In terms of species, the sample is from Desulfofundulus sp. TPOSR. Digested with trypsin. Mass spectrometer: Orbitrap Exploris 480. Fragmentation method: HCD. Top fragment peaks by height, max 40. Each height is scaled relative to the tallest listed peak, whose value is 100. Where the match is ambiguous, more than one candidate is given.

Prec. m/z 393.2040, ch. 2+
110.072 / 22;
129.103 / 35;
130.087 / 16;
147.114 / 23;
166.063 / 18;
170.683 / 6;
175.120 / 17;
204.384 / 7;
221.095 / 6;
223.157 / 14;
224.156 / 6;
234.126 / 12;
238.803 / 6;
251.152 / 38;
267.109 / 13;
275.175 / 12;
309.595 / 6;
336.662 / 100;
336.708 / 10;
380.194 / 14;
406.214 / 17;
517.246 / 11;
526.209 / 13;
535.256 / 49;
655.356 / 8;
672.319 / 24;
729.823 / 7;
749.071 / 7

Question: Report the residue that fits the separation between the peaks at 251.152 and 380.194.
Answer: The gap comes to 129.042. The residue that fits is glutamate (E), residue mass 129.043.

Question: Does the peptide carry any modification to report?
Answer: Negative.

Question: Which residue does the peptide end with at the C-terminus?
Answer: K = lysine.

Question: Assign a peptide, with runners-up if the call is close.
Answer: LHEMGAK (almost certain)

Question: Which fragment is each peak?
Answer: H immonium 110.072, y(1)-H2O 129.103, y(1)-NH3 130.087, y(1) 147.114, a(2) 223.157, b(2) 251.152, int HE 267.109, y(3) 275.175, y(6)++ 336.662, b(3) 380.194, y(4) 406.214, y(5)-H2O 517.246, y(5) 535.256, y(6) 672.319